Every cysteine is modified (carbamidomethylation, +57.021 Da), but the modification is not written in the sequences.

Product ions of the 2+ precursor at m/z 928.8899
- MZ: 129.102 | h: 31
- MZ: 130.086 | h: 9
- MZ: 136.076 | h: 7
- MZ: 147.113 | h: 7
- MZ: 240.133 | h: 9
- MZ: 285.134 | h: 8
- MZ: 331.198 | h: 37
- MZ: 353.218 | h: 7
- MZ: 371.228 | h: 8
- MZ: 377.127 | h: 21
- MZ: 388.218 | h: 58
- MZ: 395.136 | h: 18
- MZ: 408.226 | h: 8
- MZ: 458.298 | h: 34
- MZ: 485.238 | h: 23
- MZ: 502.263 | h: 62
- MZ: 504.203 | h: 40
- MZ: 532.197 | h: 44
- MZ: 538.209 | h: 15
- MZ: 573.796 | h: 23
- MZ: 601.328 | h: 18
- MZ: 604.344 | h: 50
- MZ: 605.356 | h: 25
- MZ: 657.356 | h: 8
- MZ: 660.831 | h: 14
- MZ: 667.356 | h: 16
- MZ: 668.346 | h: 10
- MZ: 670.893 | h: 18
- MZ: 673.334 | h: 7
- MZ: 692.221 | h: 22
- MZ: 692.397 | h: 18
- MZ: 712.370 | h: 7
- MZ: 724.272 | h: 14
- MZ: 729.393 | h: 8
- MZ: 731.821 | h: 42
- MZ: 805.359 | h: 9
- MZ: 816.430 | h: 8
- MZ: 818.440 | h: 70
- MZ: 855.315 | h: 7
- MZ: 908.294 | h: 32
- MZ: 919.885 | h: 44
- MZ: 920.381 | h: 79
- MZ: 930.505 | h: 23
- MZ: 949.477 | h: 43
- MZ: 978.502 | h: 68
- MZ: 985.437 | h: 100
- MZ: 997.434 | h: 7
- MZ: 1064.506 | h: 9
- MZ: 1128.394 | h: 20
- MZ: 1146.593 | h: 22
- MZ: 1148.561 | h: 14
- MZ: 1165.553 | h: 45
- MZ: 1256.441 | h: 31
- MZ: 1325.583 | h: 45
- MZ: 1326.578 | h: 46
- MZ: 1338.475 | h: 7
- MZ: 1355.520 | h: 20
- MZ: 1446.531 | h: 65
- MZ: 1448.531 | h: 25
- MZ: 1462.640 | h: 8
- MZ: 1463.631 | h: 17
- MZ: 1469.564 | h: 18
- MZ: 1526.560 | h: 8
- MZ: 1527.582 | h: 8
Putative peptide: CSFHCTDGYQVNGPSK (99%)
Theoretical neutral mass: 1855.7618 Da
Precursor error: +1.9 ppm
Bond coverage: 12 of 15
Source protein: P-selectin (SELP, P16109)
Organism: Homo sapiens
Residues whose order the peaks leave open: C1-S2, G8-Y9, P14-S15
Fragment annotation: y1-H2O (129.102) | y1-NH3 (130.086) | immonium Y (136.076) | y1 (147.113) | int. FH (285.134) | y3 (331.198) | b3-H2O (377.127) | y4 (388.218) | b3 (395.136) | y5-NH3 (485.238) | y5 (502.263) | a4 (504.203) | b4 (532.197) | y6 (601.328) | b5 (692.221) | y7-NH3 (712.370) | y7 (729.393) | y13++ (731.821) | y14++ (805.359) | b7 (908.294) | p-H2O++ (919.885) | p-NH3++ (920.381) | y9 (949.477) | y10 (1064.506) | b9 (1128.394) | y11 (1165.553) | b10 (1256.441) | y12 (1325.583) | y12 iso1 (1326.578) | b11-NH3 (1338.475) | b11 (1355.520) | y13 (1462.640) | b12 (1469.564) | b13 (1526.560)

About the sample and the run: Sample origin: Homo sapiens. Sample conditions: material: peripheral blood mononuclear cell nuclear extract; treatment: none (nuclear proteome); extract: nuclear extract, FASP digest; method: label-free, UPS2 spike-in. Fragment ions were generated by HCD.